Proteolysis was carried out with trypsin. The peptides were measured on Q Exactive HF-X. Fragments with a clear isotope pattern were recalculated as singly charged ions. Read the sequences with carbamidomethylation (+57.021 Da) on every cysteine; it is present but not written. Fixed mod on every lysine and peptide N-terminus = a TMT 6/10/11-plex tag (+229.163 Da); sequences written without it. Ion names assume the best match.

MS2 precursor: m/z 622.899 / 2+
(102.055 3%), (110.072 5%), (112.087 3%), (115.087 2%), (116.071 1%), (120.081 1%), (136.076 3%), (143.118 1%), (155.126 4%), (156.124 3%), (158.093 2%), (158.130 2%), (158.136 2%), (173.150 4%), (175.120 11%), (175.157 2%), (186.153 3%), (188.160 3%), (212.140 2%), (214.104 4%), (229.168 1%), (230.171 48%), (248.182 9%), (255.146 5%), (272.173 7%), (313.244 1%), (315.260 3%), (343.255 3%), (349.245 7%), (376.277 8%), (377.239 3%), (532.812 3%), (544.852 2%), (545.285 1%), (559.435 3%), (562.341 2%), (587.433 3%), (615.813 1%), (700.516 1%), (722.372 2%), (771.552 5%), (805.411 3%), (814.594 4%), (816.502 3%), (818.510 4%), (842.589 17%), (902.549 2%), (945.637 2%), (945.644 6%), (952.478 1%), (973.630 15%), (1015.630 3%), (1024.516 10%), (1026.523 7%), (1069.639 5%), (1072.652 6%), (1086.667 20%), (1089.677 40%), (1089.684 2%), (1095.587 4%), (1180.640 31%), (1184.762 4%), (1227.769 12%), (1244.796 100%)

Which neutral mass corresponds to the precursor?
The m/z less the proton mass (1.00728), all multiplied by 2, is 1243.783 Da.

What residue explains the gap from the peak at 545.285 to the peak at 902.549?
It works out to 357.264, which fits lysine (K) with a TMT 6/10/11-plex tag (residue mass 357.258).

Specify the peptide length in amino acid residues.
Peptide length = 7 residues.

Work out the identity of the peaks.
| m/z | ion |
|---|---|
| 175.120 | y1+ +R |
| 272.173 | y2+ +P |
| 545.285 | y5+ +AAM |
| 902.549 | y6+ +K |
| 343.255 | b1+ +I |
| 700.516 | b2+ +K |
| 771.552 | b3+ +A |
| 842.589 | b4+ +A |
| 973.630 | b5+ +M |
| 158.093 | y1-NH3+ |
| 255.146 | y2-NH3+ |
| 315.260 | a1+ |
| 814.594 | a4+ |
| 945.637 | a5+ |
| 1244.796 | precursor+ |
| 112.087 | imm R-NH3 |
| 230.171 | whole tag |

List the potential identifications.
IKAAMPR
Confidence: 99%

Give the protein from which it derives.
Fumarate hydratase, mitochondrial (FH, P07954), residues 262 to 268.

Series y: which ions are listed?
y1, y2, y5 and y6.